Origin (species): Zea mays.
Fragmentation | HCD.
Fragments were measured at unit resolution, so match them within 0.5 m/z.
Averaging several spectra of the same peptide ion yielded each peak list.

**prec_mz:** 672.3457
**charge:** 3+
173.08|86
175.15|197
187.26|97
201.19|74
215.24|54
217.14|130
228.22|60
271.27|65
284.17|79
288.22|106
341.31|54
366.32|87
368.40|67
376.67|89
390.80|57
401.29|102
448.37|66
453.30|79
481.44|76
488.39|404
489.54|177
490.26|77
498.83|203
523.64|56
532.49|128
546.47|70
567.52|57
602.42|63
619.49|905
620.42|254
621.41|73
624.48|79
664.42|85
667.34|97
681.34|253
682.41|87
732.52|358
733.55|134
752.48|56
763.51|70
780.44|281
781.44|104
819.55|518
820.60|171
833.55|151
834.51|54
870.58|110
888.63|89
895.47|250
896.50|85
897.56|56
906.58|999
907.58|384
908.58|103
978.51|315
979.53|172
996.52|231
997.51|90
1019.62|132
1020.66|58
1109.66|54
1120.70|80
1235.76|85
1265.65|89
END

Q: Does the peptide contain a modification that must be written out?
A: No, there is none to report.

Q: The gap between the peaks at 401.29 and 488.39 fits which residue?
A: Between the peaks lies a gap of 87.10, matching serine (S), for which the residue mass is 87.03.

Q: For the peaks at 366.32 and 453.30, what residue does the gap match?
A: They sit 86.98 apart, and that matches serine (S) (residue mass 87.03).

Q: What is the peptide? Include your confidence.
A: LDHSNNVDTLSSIMSLIR
Confidence in the match: 0.99

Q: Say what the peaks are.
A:
- 175.15: y1
- 288.22: y2
- 401.29: y3
- 488.39: y4
- 619.49: y5
- 732.52: y6
- 819.55: y7
- 906.58: y8
- 1019.62: y9
- 1120.70: y10
- 1235.76: y11
- 366.32: b3
- 453.30: b4
- 567.52: b5
- 284.17: b5(2+)
- 681.34: b6
- 341.31: b6(2+)
- 780.44: b7
- 390.80: b7(2+)
- 895.47: b8
- 448.37: b8(2+)
- 996.52: b9
- 498.83: b9(2+)
- 1109.66: b10
- 271.27: y2-17
- 602.42: y5-17
- 888.63: y8-18
- 664.42: b6-17
- 978.51: b9-18
- 546.47: b10-18(2+)
- 1265.65: b12-18
- 752.48: a7
- 489.54: y4 M+1
- 620.42: y5 M+1
- 682.41: b6 M+1
- 733.55: y6 M+1
- 781.44: b7 M+1
- 820.60: y7 M+1
- 896.50: b8 M+1
- 907.58: y8 M+1
- 979.53: b9-18 M+1
- 997.51: b9 M+1
- 1020.66: y9 M+1

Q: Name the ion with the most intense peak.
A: The m/z 906.58 peak is y8, meaning the last 8 residues (SSIMSLIR), charge 1+.

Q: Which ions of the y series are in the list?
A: y1, y2, y3, y4, y5, y6, y7, y8, y9, y10 and y11.

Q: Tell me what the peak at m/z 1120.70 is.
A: The signal at m/z 1120.70 corresponds to y10, namely the last 10 residues (TLSSIMSLIR), charge 1+.